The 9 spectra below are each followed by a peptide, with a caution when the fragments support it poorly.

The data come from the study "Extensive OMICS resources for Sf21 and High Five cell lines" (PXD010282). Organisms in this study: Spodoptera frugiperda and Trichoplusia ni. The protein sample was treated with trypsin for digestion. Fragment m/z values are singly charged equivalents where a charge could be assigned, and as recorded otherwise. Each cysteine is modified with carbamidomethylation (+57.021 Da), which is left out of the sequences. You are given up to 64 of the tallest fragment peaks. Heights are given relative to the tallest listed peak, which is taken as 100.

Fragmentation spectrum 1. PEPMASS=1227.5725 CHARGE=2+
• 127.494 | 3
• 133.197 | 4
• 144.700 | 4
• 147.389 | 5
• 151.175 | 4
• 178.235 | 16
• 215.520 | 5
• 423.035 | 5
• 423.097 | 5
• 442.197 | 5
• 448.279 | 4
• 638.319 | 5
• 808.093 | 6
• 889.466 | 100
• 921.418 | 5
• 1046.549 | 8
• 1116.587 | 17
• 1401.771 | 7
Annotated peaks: y4 = 448.279, y8 = 889.466, y11 +AGV = 1116.587, y14 +ATL = 1401.771, internal CM[Oxidation]D = 423.097, internal PNTE = 442.197
Candidate sequences:
* DSLECM[Oxidation]DSVATLAGVPNTELTSK 60%

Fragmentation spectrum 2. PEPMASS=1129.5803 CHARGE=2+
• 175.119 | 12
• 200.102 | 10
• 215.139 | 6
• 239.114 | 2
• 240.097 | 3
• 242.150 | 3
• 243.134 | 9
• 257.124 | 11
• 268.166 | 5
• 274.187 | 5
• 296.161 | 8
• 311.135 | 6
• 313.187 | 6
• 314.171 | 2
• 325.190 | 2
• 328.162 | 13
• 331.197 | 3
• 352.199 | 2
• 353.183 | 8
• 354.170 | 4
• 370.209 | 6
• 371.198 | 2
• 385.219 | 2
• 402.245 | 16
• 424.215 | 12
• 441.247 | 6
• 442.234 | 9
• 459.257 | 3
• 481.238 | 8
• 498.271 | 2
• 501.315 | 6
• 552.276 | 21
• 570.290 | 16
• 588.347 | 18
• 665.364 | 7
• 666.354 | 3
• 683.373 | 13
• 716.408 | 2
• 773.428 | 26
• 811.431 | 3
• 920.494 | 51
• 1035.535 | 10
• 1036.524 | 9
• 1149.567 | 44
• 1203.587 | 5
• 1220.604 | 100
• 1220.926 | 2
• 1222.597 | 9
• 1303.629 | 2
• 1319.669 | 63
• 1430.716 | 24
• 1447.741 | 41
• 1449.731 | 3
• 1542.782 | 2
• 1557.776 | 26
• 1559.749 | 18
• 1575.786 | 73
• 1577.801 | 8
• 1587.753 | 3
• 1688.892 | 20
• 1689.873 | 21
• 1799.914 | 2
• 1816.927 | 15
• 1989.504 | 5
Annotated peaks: y1 +R = 175.119, y2 +V = 274.187, y3 +Q = 402.245, y4 +V = 501.315, y5 +S = 588.347, y6 +Q = 716.408, y7 +G = 773.428, y8 +F = 920.494, y9 +D = 1035.535, y10 +N = 1149.567, y11 +A = 1220.604, y12 +V = 1319.669, y13 +Q = 1447.741, y14 +Q = 1575.786, y15 +I = 1688.892, y16 +Q = 1816.927, b2 +EL = 243.134, b3 +A = 314.171, b4 +Q = 442.234, b5 +Q = 570.290, b6 +I = 683.373, b7 +Q = 811.431, y3-NH3 = 385.219, y11-NH3 = 1203.587, y13-NH3 = 1430.716, y14-H2O = 1557.776, y16-NH3 = 1799.914, b3-H2O = 296.161, b4-H2O = 424.215, b5-H2O = 552.276, b6-H2O = 665.364, b6-NH3 = 666.354, a2 = 215.139, internal AQ = 200.102, internal QI = 242.150, internal QQ = 257.124, internal LAQ = 313.187, internal AQQ = 328.162, internal QQI = 370.209, internal LAQQ = 441.247, internal QQIQ = 498.271
Candidate sequences:
* ELAQQIQQVANDFGQSVQVR 99%

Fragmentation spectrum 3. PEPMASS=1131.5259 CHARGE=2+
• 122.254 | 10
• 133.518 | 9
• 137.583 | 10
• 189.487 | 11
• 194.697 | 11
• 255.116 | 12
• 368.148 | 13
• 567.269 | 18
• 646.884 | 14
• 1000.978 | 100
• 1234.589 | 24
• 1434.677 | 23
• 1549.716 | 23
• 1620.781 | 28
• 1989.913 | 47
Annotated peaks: y11 = 1234.589, y13 +TV = 1434.677, y14 +D = 1549.716, y15 +A = 1620.781, y19++ = 1000.978, internal PPSVAD = 567.269
Candidate sequences:
* NM[Oxidation]PPSVADTVGGNIYTFGSYR 90%

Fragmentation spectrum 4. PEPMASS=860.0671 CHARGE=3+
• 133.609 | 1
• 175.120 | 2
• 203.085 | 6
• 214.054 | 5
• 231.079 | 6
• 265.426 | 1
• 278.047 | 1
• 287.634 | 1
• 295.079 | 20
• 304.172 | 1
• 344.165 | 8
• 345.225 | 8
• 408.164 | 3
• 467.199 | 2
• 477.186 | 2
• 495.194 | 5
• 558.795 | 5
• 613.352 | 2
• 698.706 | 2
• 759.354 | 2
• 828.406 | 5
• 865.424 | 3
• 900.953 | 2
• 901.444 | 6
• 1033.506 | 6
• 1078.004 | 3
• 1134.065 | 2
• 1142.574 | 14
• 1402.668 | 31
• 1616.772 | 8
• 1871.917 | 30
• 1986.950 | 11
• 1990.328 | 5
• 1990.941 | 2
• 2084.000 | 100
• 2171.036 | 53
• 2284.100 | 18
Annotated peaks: y1 +R = 175.120, y3 +AV = 345.225, y11++ = 558.795, y14 +GND = 1402.668, y15++ +D = 759.354, y16 +V = 1616.772, y17++ +L = 865.424, y18++ +A = 900.953, y19 +A = 1871.917, y20 +D = 1986.950, y21 +P = 2084.000, y22 +S = 2171.036, y23 +L = 2284.100, y23++ = 1142.574, b2 +M[Oxidation]M[Oxidation] = 295.079, b3 +L = 408.164, b4 +S = 495.194, y21-H2O++ = 1033.506, y23-NH3++ = 1134.065, b2-CH4SO = 231.079, b3-CH4SO = 344.165, b4-H2O = 477.186, a4 = 467.199
Candidate sequences:
* M[Oxidation]M[Oxidation]LSPDAALVDGNDGRGELSGDAVR 99%

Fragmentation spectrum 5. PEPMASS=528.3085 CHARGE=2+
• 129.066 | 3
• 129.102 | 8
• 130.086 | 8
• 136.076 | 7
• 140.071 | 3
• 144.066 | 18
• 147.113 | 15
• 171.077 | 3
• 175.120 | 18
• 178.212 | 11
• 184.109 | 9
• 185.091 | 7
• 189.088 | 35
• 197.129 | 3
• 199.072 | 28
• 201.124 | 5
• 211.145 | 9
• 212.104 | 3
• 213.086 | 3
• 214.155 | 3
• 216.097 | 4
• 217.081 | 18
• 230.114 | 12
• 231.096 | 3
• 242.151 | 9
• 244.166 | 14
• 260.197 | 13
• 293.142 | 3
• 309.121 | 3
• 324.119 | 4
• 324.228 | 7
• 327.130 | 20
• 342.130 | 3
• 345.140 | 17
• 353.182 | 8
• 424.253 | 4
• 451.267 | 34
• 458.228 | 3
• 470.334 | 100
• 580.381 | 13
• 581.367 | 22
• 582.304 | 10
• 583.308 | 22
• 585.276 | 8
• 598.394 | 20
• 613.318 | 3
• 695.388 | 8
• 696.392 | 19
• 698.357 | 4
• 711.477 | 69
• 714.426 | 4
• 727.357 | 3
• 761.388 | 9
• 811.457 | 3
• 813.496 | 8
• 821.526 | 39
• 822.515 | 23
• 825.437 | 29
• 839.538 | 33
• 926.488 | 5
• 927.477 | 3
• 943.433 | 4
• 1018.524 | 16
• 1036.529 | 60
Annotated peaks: y1 +K = 147.113, y2 +L = 260.197, y4 +PL = 470.334, y5 +Q = 598.394, y6 +L = 711.477, y7 +Q = 839.538, b2 +DT = 217.081, b3 +Q = 345.140, b4 +L = 458.228, y1-H2O = 129.102, y1-NH3 = 130.086, y5-NH3 = 581.367, y7-NH3 = 822.515, b2-H2O = 199.072, b3-H2O = 327.130, a2 = 189.088, internal PL = 211.145, internal TQ-H2O = 212.104, internal QL-CO = 214.155, internal TQ = 230.114, internal QL = 242.151, internal PLL = 324.228
Candidate sequences:
* DTQLQPLLK 99%

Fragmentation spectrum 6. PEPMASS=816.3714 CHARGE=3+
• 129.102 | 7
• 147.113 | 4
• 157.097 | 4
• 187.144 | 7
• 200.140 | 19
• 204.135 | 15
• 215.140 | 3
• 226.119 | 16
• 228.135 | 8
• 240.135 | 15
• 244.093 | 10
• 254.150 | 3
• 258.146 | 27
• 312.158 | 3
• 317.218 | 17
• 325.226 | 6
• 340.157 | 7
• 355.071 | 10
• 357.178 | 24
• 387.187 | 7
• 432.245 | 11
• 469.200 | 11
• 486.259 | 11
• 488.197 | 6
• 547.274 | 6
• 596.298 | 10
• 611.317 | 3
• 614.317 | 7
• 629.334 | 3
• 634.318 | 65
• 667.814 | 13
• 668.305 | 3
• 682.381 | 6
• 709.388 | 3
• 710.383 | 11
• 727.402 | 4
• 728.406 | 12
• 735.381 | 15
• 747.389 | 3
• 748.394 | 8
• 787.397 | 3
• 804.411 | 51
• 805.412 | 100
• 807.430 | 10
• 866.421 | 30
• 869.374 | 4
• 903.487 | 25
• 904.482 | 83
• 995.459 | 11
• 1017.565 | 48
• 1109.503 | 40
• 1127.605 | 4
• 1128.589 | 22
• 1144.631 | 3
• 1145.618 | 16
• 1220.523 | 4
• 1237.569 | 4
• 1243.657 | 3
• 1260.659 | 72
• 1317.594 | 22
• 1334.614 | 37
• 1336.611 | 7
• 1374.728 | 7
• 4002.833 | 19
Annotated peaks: y6 = 735.381, y7 +M = 866.421, y8 +E = 995.459, y9 +N = 1109.503, y10 +Q = 1237.569, y11 +P = 1334.614, y11++ = 667.814, b2 +NI = 228.135, b3 +E = 357.178, b7 = 869.374, y10-NH3 = 1220.523, y11-NH3 = 1317.594, b3-NH3 = 340.157, a2 = 200.140
Candidate sequences:
* NIEFDSYMIPQNEMTPTNFR 90%

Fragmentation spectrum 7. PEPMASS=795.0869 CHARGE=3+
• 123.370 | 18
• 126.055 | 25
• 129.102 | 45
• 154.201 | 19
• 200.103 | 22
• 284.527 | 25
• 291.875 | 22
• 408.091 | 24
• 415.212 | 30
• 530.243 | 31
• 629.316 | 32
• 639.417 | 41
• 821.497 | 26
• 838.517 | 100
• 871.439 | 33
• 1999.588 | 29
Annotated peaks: y3 +HMK = 415.212, y4 +D = 530.243, y5 +V = 629.316, y7 +EL = 871.439, b6 = 639.417, b8 +AQ = 838.517, y1-H2O = 129.102, b8-NH3 = 821.497, internal AQ = 200.103
Candidate sequences:
* KLNALVAQISQSQMELVDHMK 90%

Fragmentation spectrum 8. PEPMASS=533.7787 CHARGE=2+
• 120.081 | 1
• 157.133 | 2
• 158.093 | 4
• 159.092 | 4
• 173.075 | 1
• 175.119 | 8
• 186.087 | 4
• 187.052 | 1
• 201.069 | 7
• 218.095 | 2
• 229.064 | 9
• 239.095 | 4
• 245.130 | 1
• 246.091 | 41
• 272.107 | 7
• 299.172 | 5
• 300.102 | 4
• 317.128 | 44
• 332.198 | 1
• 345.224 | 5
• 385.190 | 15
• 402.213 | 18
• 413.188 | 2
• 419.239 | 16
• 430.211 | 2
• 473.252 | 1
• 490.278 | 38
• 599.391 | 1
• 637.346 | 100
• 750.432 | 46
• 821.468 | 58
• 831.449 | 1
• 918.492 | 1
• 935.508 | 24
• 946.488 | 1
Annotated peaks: y1 +R = 175.119, y3 +PF = 419.239, y4 +A = 490.278, y5 +F = 637.346, y6 +L = 750.432, y7 +A = 821.468, y8 +N = 935.508, b2 +MN = 246.091, b3 +A = 317.128, b4 +L = 430.211, y1-NH3 = 158.093, y3-NH3 = 402.213, y4-NH3 = 473.252, y8-NH3 = 918.492, b2-NH3 = 229.064, b3-NH3 = 300.102, b4-NH3 = 413.188, a2 = 218.095, internal NA = 186.087, internal PF = 245.130, internal NAL = 299.172, internal ALF = 332.198, immonium F = 120.081
Candidate sequences:
* MNALFAPFR 99%

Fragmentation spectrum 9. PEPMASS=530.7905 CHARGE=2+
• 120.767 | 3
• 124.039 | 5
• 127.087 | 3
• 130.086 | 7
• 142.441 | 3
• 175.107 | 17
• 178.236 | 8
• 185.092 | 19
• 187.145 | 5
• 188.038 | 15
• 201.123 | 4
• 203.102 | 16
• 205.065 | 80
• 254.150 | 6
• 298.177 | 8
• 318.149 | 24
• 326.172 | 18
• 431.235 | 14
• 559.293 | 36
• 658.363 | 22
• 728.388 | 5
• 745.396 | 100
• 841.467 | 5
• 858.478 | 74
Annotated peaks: y3 +QQR = 431.235, y4 +Q = 559.293, y5 +V = 658.363, y6 +S = 745.396, y7 +L = 858.478, b2 +TT = 203.102, b2-H2O = 185.092, b3-H2O = 298.177, a2 = 175.107, internal LS = 201.123
Candidate sequences:
* TTLSVQQQR 99%